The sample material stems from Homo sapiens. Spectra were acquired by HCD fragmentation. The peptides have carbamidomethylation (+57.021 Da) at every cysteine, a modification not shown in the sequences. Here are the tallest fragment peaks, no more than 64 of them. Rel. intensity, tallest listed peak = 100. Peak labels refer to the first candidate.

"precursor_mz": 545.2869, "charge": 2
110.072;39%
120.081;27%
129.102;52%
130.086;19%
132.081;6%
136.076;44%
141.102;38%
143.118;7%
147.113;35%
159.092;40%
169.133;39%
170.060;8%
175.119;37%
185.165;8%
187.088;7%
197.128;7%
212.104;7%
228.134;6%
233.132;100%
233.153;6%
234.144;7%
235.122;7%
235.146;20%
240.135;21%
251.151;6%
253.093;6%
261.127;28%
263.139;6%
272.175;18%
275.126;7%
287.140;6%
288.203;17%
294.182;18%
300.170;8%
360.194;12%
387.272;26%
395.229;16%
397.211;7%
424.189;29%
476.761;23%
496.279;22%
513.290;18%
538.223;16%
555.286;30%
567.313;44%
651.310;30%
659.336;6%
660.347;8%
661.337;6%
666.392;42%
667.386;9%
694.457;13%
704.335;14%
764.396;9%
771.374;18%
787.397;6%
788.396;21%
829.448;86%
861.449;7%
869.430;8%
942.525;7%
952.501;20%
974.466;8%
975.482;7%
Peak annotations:
147.113	y1 +K
294.182	y2 +F
395.229	y3 +T
496.279	y4 +T
567.313	y5 +A
666.392	y6 +V
829.448	y7 +Y
942.525	y8 +L
261.127	b2 +M(ox)L
424.189	b3 +Y
129.102	y1-18
130.086	y1-17
197.128	b2-64
360.194	b3-64
233.132	a2
513.290	p-64^2
235.146	int YV-28
263.139	int YV
120.081	immonium F
136.076	immonium Y
Best hit: M(ox)LYVATTFK
Probability: 99%
Other candidates: none found
Modifications: oxidation on M1 | Chemical formula: C51H80N10O14S | Calculated monoisotopic mass: 1088.5576 Da | Mass error: +1.5 ppm | Explained intensity: 49% | Bonds covered: 8 of 8 | Measured neutral mass: 1088.559 Da | Stretches of unproven order: none